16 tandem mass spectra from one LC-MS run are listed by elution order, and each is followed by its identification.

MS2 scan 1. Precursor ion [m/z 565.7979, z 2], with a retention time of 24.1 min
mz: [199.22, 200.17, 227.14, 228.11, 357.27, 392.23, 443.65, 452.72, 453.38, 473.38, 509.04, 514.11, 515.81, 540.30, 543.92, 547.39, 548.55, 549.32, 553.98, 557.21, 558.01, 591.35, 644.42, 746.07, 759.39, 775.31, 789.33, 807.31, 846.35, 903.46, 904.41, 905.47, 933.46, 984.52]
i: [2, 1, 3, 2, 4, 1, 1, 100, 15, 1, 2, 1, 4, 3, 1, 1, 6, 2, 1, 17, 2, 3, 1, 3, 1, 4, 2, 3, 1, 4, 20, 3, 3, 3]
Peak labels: 591.35 -> y5; 807.31 -> y7; 904.41 -> y8; 452.72 -> y8^2; 227.14 -> b2; 540.30 -> b5; 984.52 -> b9; 789.33 -> y7-18; 199.22 -> a2; 905.47 -> y8 13C
Match: ILPSEGKMQQ
P(correct): 0.99
PTMs: none

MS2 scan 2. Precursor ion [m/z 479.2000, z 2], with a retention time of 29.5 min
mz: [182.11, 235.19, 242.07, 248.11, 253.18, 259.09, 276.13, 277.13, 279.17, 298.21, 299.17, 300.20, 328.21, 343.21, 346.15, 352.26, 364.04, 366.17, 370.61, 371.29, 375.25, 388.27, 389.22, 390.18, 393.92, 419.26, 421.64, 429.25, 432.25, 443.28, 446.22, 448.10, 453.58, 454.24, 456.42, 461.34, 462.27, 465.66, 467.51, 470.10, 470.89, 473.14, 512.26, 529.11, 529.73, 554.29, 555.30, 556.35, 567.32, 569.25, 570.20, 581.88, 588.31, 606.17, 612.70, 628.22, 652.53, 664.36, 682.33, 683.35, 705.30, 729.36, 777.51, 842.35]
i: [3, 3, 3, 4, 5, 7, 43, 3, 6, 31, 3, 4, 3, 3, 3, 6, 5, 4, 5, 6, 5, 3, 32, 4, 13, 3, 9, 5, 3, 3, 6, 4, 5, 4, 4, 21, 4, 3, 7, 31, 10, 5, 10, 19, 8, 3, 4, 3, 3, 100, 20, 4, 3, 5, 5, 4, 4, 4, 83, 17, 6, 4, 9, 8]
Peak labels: 253.18 -> y2; 352.26 -> y3; 512.26 -> y4; 569.25 -> y5; 682.33 -> y6; 276.13 -> b2; 389.22 -> b3; 446.22 -> b4; 606.17 -> b5; 705.30 -> b6; 235.19 -> y2-18; 588.31 -> b5-18; 248.11 -> a2; 421.64 -> y7^2 or b7^2; 470.10 -> prec-18^2; 390.18 -> b3 13C; 570.20 -> y5 13C; 683.35 -> y6 13C
Match: DC(cam)LGC(cam)VHP
P(correct): 0.99
PTMs: carbamidomethylation on C2 and carbamidomethylation on C5

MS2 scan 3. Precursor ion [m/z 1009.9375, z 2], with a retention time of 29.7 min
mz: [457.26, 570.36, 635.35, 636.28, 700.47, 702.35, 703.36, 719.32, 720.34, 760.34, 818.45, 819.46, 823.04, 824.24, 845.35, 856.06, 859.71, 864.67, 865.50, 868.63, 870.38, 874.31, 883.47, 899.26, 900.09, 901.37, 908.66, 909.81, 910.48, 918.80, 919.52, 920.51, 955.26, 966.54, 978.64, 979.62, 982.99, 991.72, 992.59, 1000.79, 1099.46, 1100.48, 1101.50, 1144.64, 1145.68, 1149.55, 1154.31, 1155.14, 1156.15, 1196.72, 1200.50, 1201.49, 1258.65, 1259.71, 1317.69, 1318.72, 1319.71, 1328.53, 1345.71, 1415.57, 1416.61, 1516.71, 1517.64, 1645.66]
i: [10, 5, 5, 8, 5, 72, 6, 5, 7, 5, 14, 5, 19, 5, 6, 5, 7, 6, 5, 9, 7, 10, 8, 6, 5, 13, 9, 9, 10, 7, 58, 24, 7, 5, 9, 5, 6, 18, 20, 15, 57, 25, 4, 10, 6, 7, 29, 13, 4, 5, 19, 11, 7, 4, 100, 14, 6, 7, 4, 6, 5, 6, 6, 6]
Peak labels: 760.34 -> y6; 874.31 -> y7; 1099.46 -> y9; 1200.50 -> y10; 1328.53 -> y11; 1415.57 -> y12; 1516.71 -> y13; 1645.66 -> y14; 908.66 -> y16^2; 818.45 -> b8; 919.52 -> b9; 1144.64 -> b11; 1258.65 -> b12; 1345.71 -> b13; 868.63 -> b16^2; 1317.69 -> a13; 1000.79 -> prec-18^2; 819.46 -> b8 13C; 920.51 -> b9 13C; 1100.48 -> y9 13C; 1145.68 -> b11 13C; 1201.49 -> y10 13C; 1259.71 -> b12 13C; 1416.61 -> y12 13C; 1517.64 -> y13 13C
Match: TTGIETSKTPQNSDDC(cam)TY picked at isotope +1
P(correct): 0.99
PTMs: carbamidomethylation on C16

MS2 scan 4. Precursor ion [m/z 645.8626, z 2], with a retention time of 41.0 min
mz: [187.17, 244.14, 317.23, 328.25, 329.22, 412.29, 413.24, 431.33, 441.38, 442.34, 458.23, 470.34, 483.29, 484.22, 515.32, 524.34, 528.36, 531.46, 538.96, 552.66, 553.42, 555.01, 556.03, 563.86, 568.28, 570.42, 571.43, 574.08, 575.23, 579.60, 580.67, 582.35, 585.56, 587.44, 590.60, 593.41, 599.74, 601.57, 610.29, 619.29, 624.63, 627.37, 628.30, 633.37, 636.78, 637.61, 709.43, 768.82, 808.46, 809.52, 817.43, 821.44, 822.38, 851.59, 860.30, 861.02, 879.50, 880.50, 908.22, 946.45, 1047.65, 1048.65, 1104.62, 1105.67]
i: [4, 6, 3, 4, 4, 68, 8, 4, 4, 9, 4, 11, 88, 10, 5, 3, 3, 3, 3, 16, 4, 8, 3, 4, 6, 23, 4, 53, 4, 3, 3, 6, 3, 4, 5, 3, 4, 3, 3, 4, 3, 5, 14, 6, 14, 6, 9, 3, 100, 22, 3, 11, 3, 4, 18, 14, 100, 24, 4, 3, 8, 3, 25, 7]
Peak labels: 187.17 -> y2; 244.14 -> y3; 412.29 -> y5; 483.29 -> y6; 582.35 -> y7; 821.44 -> y10; 470.34 -> b4; 709.43 -> b7; 808.46 -> b8; 879.50 -> b9; 1047.65 -> b11; 1104.62 -> b12; 442.34 -> a4; 636.78 -> prec-18^2; 413.24 -> y5 13C; 484.22 -> y6 13C; 809.52 -> b8 13C; 822.38 -> y10 13C; 880.50 -> b9 13C; 1048.65 -> b11 13C; 1105.67 -> b12 13C
Match: ARELPAAVAPAGPA
P(correct): 0.99
PTMs: none

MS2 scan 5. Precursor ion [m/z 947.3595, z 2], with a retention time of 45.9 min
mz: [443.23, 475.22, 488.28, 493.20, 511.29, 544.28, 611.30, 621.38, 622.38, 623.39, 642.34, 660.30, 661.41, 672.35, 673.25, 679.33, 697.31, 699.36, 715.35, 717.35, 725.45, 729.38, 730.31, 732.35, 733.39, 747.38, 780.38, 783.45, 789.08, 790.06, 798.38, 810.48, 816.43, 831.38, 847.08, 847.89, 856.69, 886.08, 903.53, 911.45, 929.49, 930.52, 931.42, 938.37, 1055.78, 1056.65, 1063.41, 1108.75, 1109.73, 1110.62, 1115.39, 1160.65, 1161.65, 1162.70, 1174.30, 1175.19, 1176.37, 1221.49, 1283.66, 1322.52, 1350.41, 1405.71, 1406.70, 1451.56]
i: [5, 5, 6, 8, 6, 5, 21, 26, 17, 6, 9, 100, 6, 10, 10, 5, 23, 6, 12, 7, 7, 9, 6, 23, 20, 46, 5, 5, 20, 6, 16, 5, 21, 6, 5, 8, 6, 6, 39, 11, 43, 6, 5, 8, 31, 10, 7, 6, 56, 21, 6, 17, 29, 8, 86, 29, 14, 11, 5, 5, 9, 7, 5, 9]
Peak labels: 443.23 -> y3; 831.38 -> y7; 1350.41 -> y11; 544.28 -> b5; 1063.41 -> b9; 1221.49 -> b11; 1322.52 -> b12; 1451.56 -> b13; 938.37 -> prec-18^2
Match: TQSNIC(cam)DEDSATETC(cam)Y
P(correct): 0.90
PTMs: carbamidomethylation on C6 and carbamidomethylation on C15

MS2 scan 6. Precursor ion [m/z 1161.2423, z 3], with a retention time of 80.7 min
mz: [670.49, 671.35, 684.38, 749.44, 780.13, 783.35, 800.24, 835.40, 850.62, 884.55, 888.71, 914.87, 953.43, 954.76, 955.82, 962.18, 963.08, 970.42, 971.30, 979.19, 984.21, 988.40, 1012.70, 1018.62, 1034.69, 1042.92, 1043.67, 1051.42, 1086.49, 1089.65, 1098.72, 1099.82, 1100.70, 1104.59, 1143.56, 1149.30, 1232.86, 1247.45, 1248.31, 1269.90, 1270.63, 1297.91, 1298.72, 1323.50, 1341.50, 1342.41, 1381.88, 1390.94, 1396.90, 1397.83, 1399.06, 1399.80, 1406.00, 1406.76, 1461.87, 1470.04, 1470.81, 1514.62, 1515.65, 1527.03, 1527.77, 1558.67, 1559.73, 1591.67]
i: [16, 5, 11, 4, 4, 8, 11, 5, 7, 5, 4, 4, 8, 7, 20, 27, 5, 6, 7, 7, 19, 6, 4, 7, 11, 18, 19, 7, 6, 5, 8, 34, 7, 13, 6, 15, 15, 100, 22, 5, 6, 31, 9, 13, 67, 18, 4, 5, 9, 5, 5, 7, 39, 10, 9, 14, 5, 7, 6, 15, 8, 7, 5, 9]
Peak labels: 684.38 -> y6; 783.35 -> y7; 884.55 -> y8; 1086.49 -> y10; 670.49 -> y12^2; 749.44 -> y14^2; 850.62 -> y16^2; 914.87 -> y17^2; 979.19 -> y18^2; 1042.92 -> y19^2; 1099.82 -> y20^2; 1149.30 -> y21^2; 1247.45 -> y23^2; 1297.91 -> y24^2; 1341.50 -> y25^2; 1406.00 -> y26^2; 1470.04 -> y27^2; 1527.03 -> y28^2; 1591.67 -> y29^2; 1104.59 -> y30^3; 988.40 -> b9; 971.30 -> b9-17; 1232.86 -> b23-18^2; 800.24 -> b7 or y15^2; 1396.90 -> y26-18^2 or b13
Match: AVEENQESTPVVIQQETTGTPRSDTVPSPRDL picked at isotope +1
P(correct): 0.95
PTMs: none

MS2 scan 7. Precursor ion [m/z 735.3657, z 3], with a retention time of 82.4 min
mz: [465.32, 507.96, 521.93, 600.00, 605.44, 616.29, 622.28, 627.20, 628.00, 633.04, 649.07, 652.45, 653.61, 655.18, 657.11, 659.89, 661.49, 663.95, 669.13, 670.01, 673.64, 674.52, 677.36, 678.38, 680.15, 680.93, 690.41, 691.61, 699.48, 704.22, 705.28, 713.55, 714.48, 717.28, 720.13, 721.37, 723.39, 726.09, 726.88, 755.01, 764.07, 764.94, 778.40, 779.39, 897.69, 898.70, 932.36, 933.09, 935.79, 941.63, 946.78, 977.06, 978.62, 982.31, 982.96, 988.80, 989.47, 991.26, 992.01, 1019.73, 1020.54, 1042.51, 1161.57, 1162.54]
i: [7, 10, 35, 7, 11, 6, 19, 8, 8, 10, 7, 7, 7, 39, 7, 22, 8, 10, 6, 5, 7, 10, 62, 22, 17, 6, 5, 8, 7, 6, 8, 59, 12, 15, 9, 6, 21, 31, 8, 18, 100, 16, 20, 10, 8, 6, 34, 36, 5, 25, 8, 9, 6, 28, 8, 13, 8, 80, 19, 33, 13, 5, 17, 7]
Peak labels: 677.36 -> y7; 778.40 -> y8; 1161.57 -> y12; 977.06 -> y19^2; 465.32 -> b8^2; 1042.51 -> b9; 521.93 -> b9^2; 627.20 -> b11^2; 713.55 -> b13^2; 764.07 -> b14^2; 941.63 -> b18^2; 991.26 -> b19^2; 1019.73 -> b20^2; 680.15 -> b20^3; 755.01 -> b14-18^2; 678.38 -> y7 13C; 779.39 -> y8 13C; 1162.54 -> y12 13C
Match: LHIPHSEDIPNTATPGNSVGF picked at isotope +1
P(correct): 0.99
PTMs: none

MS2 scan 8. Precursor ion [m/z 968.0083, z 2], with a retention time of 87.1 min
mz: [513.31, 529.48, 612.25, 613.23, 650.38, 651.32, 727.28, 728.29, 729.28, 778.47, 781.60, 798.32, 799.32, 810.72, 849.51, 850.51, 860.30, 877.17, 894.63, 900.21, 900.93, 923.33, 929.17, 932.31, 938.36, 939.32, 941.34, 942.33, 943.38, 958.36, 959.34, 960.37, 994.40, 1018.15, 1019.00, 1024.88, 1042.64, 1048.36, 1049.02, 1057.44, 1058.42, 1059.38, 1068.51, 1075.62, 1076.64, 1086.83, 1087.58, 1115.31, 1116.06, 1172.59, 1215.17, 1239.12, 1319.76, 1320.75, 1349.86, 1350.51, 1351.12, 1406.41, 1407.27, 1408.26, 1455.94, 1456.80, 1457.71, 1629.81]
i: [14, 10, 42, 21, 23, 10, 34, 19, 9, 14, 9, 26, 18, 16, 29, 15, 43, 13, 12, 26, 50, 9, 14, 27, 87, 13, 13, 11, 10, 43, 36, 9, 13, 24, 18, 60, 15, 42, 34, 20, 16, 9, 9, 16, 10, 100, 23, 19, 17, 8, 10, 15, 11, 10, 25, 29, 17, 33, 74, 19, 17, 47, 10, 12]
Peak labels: 650.38 -> y6; 778.47 -> y7; 849.51 -> y8; 1075.62 -> y10; 1319.76 -> y12; 810.72 -> y16^2; 860.30 -> b9; 727.28 -> b8-18; 1068.51 -> b11-18; 651.32 -> y6 13C; 728.29 -> b8-18 13C; 850.51 -> y8 13C; 1076.64 -> y10 13C; 1320.75 -> y12 13C
Match: SEVGGSVEDLIAKGPVSKY
P(correct): 0.90
PTMs: none

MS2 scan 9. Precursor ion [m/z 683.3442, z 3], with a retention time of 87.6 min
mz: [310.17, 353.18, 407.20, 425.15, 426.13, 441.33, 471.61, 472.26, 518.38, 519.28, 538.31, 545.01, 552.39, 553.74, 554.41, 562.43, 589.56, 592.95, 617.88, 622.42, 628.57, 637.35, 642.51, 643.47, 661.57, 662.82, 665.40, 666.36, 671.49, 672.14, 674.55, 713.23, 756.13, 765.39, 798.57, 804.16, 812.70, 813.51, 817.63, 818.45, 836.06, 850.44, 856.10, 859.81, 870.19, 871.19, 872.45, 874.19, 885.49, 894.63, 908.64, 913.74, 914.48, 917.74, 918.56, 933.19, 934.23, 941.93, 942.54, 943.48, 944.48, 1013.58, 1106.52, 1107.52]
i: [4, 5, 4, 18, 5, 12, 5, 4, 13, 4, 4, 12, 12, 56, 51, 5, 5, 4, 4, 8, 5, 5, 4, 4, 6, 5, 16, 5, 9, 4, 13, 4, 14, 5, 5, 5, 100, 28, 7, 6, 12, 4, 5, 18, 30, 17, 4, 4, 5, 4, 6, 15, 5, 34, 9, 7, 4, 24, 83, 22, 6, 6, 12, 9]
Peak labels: 310.17 -> y3; 425.15 -> y4; 538.31 -> y5; 637.35 -> y6; 765.39 -> y7; 894.63 -> y8; 1106.52 -> y10; 553.74 -> y10^2; 589.56 -> y11^2; 817.63 -> y16^2; 874.19 -> y17^2; 917.74 -> y18^2; 642.51 -> b13^2; 756.13 -> b15^2; 812.70 -> b16^2; 870.19 -> b17^2; 913.74 -> b18^2; 941.93 -> b19^2; 407.20 -> y4-18; 426.13 -> y4 13C; 1107.52 -> y10 13C
Match: DVSLAKADAAPDEKVLDSGF
P(correct): 0.99
PTMs: none

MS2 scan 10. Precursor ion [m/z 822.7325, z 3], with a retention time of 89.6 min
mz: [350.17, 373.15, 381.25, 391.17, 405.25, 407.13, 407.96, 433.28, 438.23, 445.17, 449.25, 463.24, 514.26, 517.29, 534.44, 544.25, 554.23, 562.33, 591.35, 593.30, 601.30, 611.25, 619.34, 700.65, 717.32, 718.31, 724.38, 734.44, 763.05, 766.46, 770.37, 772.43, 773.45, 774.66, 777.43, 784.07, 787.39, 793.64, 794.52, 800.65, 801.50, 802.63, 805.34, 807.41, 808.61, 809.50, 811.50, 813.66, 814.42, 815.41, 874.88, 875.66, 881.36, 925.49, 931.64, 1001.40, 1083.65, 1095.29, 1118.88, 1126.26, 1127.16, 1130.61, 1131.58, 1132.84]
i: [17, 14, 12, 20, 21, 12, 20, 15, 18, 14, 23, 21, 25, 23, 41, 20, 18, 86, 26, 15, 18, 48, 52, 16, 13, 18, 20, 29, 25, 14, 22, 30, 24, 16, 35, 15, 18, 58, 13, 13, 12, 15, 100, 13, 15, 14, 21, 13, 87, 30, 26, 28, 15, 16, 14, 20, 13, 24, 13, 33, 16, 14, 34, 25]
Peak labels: 391.17 -> y3; 717.32 -> y6; 814.42 -> y7; 407.96 -> y7^2; 793.64 -> y14^2; 874.88 -> y15^2; 931.64 -> y16^2; 1126.26 -> y19^2; 718.31 -> b6; 881.36 -> b7; 763.05 -> b13^2; 1095.29 -> b19^2; 373.15 -> y3-18; 925.49 -> y8-17; 815.41 -> y7 13C
Match: SQNC(cam)DIYPGKDFVQPPTKIC(cam)V
P(correct): 0.90
PTMs: carbamidomethylation on C4 and carbamidomethylation on C20

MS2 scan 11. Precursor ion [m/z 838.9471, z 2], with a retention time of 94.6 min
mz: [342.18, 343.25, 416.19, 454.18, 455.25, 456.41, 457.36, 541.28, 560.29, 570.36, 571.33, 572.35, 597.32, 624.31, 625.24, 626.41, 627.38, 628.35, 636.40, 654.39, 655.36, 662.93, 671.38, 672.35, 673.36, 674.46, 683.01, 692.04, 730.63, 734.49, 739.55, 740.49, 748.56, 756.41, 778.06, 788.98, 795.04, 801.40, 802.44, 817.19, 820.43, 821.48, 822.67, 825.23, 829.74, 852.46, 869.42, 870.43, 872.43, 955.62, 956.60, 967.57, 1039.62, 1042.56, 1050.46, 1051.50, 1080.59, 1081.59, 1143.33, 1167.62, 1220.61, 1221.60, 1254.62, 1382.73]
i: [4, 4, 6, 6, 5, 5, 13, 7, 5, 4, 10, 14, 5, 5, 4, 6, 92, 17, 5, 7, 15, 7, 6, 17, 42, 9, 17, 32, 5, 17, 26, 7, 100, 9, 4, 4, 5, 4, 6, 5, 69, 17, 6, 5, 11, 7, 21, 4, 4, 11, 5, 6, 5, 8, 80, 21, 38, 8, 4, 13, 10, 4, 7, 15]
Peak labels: 597.32 -> y5; 1050.46 -> y9; 1220.61 -> y11; 457.36 -> b5; 627.38 -> b7; 852.46 -> b9; 967.57 -> b10; 1080.59 -> b11; 1167.62 -> b12; 1254.62 -> b13; 1382.73 -> b14; 692.04 -> b14^2; 748.56 -> b15^2; 739.55 -> b15-18^2; 829.74 -> prec-18^2; 628.35 -> b7 13C; 1051.50 -> y9 13C; 1081.59 -> b11 13C; 1221.60 -> y11 13C
Match: KGSAIGLPQN(deam)ISSQIY
P(correct): 0.98
PTMs: deamidation on N10

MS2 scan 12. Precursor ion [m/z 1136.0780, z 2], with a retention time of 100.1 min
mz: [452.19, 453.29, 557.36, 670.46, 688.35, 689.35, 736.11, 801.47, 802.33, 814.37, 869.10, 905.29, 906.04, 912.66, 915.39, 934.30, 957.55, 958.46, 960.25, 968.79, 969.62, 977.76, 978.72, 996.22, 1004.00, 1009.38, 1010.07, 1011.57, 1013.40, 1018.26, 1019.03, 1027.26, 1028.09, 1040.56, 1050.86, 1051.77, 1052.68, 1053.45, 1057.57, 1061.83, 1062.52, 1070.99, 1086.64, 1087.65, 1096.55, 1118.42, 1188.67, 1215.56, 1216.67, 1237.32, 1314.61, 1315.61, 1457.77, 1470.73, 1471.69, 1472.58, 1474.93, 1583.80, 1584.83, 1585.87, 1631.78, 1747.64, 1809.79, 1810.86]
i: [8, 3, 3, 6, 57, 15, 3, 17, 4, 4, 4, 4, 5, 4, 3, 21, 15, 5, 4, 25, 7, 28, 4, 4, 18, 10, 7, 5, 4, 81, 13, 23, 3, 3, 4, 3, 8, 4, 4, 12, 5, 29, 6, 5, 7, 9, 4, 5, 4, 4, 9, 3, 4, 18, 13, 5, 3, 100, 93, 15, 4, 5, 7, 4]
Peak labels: 688.35 -> y7; 801.47 -> y8; 957.55 -> y9; 1086.64 -> y10; 1215.56 -> y11; 1457.77 -> y13; 1631.78 -> y15; 814.37 -> b8; 1314.61 -> b12; 1470.73 -> b13; 1583.80 -> b14; 1809.79 -> b16; 934.30 -> b17^2; 1027.26 -> b19^2; 1070.99 -> b20^2; 1018.26 -> b19-18^2; 689.35 -> y7 13C; 802.33 -> y8 13C; 958.46 -> y9 13C; 1216.67 -> y11 13C; 1315.61 -> b12 13C; 1471.69 -> b13 13C; 1584.83 -> b14 13C; 1810.86 -> b16 13C
Match: AVQLLDSSNQEERLPEGSVSL
P(correct): 0.99
PTMs: none

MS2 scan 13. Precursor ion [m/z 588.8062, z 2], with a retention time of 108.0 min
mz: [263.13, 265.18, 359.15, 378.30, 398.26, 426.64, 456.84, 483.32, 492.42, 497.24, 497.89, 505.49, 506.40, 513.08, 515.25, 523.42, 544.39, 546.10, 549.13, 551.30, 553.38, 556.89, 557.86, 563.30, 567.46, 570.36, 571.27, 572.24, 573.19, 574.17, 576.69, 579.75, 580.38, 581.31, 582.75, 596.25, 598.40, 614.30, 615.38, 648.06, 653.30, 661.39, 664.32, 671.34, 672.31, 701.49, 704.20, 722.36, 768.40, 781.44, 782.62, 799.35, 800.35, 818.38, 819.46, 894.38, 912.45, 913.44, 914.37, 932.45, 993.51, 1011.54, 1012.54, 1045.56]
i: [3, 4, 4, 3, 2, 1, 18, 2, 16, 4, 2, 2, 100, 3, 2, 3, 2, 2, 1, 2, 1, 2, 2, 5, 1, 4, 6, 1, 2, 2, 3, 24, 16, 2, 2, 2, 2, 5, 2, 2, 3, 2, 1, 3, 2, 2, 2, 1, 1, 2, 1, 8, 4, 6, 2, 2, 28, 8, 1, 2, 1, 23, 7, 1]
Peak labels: 265.18 -> y2; 378.30 -> y3; 506.40 -> y4; 563.30 -> y5; 818.38 -> y8; 359.15 -> b4; 614.30 -> b7; 671.34 -> b8; 799.35 -> b9; 912.45 -> b10; 1011.54 -> b11; 653.30 -> b8-18; 781.44 -> b9-18; 579.75 -> prec-18^2; 615.38 -> b7 13C; 819.46 -> y8 13C; 913.44 -> b10 13C
Match: FGPGPGTGQLVF
P(correct): 0.99
PTMs: none

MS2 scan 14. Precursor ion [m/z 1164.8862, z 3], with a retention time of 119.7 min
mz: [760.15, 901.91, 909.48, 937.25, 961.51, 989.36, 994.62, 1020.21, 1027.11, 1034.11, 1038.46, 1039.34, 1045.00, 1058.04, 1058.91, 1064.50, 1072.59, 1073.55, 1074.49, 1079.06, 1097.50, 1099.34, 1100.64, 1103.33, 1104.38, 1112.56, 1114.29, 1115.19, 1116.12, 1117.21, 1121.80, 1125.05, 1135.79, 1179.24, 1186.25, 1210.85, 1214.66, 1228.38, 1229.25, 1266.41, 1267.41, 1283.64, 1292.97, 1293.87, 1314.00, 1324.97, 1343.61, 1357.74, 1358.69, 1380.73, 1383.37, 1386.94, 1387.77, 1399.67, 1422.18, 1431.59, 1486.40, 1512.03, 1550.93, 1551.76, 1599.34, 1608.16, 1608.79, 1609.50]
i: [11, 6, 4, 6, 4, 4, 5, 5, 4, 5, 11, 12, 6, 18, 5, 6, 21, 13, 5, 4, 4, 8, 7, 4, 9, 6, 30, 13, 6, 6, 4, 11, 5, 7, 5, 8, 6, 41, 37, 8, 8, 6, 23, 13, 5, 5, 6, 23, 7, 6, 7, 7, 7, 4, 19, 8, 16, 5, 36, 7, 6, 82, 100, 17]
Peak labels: 909.48 -> y7; 1038.46 -> y8; 1266.41 -> y10; 1104.38 -> y18^2; 1210.85 -> y21^2; 1399.67 -> b14; 1114.29 -> b21^2; 1228.38 -> b23^2; 1292.97 -> b24^2; 1422.18 -> b26^2; 1608.16 -> b29^2; 1072.59 -> b29^3
Match: VKSQETGDLDVGGLQETDKIIEVEEEQEDPY
P(correct): 0.90
PTMs: none

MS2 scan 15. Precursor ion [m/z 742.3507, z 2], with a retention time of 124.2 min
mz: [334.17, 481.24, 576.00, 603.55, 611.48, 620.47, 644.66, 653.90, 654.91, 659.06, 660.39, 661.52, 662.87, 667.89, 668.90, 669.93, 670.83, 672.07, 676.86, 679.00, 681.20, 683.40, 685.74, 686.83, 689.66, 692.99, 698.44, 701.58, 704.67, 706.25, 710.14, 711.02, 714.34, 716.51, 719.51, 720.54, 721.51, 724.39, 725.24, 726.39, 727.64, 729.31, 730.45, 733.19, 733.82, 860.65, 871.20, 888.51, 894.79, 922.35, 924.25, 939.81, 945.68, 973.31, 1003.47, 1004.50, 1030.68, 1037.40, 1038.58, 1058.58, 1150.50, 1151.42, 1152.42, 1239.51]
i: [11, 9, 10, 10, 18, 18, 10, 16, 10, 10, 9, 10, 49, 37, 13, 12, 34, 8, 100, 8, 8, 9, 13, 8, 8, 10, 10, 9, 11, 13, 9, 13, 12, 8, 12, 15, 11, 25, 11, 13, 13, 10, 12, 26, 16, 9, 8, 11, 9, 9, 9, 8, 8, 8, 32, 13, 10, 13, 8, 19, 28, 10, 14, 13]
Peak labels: 716.51 -> y6; 888.51 -> y8; 1003.47 -> y9; 1150.50 -> y10; 334.17 -> b2; 481.24 -> b3; 924.25 -> b7; 1037.40 -> b8; 1152.42 -> b9; 1239.51 -> b10; 676.86 -> b11^2; 667.89 -> b11-18^2; 733.19 -> prec-18^2; 1004.50 -> y9 13C; 1038.58 -> b8 13C; 1151.42 -> y10 13C
Match: FWM(ox)N(deam)GDRIDSLL
P(correct): 0.99
PTMs: oxidation on M3 and deamidation on N4

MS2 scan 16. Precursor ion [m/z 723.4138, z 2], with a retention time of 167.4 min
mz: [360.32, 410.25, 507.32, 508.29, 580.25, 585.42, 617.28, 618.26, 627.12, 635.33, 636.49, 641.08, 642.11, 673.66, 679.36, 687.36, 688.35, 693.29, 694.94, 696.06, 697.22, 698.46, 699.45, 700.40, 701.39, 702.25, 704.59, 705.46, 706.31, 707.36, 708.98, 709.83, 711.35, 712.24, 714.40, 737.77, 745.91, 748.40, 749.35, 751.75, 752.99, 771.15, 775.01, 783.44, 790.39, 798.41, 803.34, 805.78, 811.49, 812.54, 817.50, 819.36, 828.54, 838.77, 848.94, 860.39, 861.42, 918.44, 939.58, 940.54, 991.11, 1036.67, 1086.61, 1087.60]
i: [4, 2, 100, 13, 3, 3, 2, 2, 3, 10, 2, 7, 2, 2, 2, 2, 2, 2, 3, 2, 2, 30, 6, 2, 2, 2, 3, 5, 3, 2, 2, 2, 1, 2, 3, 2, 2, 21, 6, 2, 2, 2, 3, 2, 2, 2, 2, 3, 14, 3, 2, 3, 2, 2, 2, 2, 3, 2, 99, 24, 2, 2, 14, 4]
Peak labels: 410.25 -> y3; 507.32 -> y4; 635.33 -> y5; 748.40 -> y6; 861.42 -> y7; 918.44 -> y8; 1086.61 -> y10; 360.32 -> b3; 585.42 -> b6; 698.46 -> b7; 811.49 -> b8; 939.58 -> b9; 714.40 -> prec-18^2; 508.29 -> y4 13C; 636.49 -> y5 13C; 699.45 -> b7 13C; 749.35 -> y6 13C; 812.54 -> b8 13C; 940.54 -> b9 13C; 1087.60 -> y10 13C
Match: IVFPAGILQPPFF
P(correct): 0.99
PTMs: none

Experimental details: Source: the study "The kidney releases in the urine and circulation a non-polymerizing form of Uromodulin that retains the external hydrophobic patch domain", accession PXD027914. The origin of the sample is Homo sapiens. The protein sample was treated with chymotrypsin for digestion. MS/MS fragmentation: CID. Fragment masses are of low resolution, good to about 0.5 m/z.